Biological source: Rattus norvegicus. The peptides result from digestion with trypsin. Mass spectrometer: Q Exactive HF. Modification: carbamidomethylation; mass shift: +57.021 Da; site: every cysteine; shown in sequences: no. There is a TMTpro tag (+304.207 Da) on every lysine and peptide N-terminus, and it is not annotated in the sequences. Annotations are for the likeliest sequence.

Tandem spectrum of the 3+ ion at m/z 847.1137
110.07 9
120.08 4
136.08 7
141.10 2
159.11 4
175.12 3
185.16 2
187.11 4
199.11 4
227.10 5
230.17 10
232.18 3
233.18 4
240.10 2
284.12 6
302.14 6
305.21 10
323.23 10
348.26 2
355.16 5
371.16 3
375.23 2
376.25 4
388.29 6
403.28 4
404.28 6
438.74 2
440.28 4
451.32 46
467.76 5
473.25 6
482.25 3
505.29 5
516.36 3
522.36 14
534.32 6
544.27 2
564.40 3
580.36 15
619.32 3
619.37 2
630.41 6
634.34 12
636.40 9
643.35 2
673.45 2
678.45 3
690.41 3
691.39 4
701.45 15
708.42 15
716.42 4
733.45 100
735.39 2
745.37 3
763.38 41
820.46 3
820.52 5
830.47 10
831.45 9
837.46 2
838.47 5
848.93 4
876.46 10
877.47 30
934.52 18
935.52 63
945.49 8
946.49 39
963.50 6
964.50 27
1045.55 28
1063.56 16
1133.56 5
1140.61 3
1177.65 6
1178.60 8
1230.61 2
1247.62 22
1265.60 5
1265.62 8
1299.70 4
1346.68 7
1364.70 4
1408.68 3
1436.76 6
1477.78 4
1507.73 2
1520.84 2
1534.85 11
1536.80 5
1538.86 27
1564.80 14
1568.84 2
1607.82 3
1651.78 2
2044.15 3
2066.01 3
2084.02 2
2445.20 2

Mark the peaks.
284.12: int SVD-H2O; 302.14: int SVD; 305.21: whole tag; 348.26: a1; 355.16: int PEQ; 376.25: b1; 451.32: y1; 467.76: y5++; 505.29: b2; 580.36: y2; 634.34: b3; 690.41: y3-H2O; 691.39: y3-NH3; 708.42: y3; 735.39: a4; 745.37: b4-H2O; 763.38: b4; 837.46: y4; 876.46: b5; 934.52: y5; 945.49: b6-H2O; 963.50: b6; 1045.55: y6-H2O; 1063.56: y6; 1477.78: y10

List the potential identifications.
AEEELSVDSVLEPEQEK, 0.99

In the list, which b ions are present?
b1, b2, b3, b4, b5 and b6.